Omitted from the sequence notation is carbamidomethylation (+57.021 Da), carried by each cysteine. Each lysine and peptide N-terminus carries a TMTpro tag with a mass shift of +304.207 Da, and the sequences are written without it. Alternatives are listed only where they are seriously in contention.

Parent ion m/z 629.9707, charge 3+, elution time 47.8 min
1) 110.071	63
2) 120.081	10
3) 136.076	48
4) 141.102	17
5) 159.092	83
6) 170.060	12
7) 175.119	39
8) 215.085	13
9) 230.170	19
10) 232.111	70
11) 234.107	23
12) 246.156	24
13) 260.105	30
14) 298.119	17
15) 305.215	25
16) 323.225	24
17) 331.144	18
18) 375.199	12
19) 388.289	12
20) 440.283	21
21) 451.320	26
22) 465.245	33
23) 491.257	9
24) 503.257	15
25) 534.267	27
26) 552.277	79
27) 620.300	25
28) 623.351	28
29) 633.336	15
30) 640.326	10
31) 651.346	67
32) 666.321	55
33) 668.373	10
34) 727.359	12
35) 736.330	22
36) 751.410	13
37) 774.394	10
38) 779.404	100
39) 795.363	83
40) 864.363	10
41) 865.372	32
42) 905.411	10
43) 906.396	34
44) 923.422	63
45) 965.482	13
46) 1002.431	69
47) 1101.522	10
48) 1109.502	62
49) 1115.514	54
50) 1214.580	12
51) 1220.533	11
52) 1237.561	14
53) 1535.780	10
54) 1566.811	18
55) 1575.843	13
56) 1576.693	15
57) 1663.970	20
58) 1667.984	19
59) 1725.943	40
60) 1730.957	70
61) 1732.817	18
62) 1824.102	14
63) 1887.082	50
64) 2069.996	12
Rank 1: CSVQWQEYQEAR, 99%
Modifications: only the fixed ones
Formula: C75[13C]7H123N21[15N]2O26S
Theoretical neutral mass: 1886.8906 Da
Precursor mass error: -0.2 ppm
Intensity explained: 50%
Bond coverage: 11 of 11
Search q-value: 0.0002
Measured neutral mass: 1886.890 Da
Order not fixed by the main ion series: none
Annotated peaks:
* 779.404 = b4
* 159.092 = immonium W
* 795.363 = y6
* 552.277 = b2
* 651.346 = b3
* 923.422 = y7
* 1109.502 = y8
* 666.321 = y5
* 136.076 = immonium Y
* 175.119 = y1
* 906.396 = y7-NH3
* 465.245 = b1
* 623.351 = a3
* 534.267 = b2-H2O
* 305.215 = intact tag
* 246.156 = y2
* 503.257 = y4
* 633.336 = b3-H2O
* 1237.561 = y9
* 751.410 = a4
* 965.482 = b5
* 375.199 = y3
* 1220.533 = y9-NH3
* 905.411 = y7-H2O

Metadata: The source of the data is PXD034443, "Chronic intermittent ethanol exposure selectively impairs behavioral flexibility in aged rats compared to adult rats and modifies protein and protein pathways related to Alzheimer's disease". Sample species: Rattus norvegicus. Conditions of this sample: material: hippocampus; time: young adult (8 weeks old at start); tmt mix: ethanol gavage and water gavage rats; fraction: 17. Enzymatic digestion was performed using trypsin. Instrument of acquisition: Q Exactive HF.